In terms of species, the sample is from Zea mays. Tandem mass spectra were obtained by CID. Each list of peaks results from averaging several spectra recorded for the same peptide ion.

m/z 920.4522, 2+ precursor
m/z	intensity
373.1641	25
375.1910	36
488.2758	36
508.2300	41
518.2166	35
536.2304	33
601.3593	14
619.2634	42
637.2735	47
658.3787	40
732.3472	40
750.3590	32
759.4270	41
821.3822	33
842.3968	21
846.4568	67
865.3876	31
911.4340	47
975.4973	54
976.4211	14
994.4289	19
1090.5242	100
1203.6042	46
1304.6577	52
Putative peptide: GVESYTLDESTGLLEAR, probability 0.99
PTMs: none | Chemical formula: C78H126N20O31 | Calculated mass: 1838.8898 Da | Bonds covered: 12 of 16
Fragment annotation:
- b4, 373.1641
- y3, 375.1910
- y4, 488.2758
- a5, 508.2300
- b5-H2O, 518.2166
- b5, 536.2304
- y5, 601.3593
- b6-H2O, 619.2634
- b6, 637.2735
- y6, 658.3787
- b7-H2O, 732.3472
- b7, 750.3590
- y7, 759.4270
- y15(2+), 842.3968
- y8, 846.4568
- b8, 865.3876
- precursor-H2O(2+), 911.4340
- y9, 975.4973
- b9-H2O, 976.4211
- b9, 994.4289
- y10, 1090.5242
- y11, 1203.6042
- y12, 1304.6577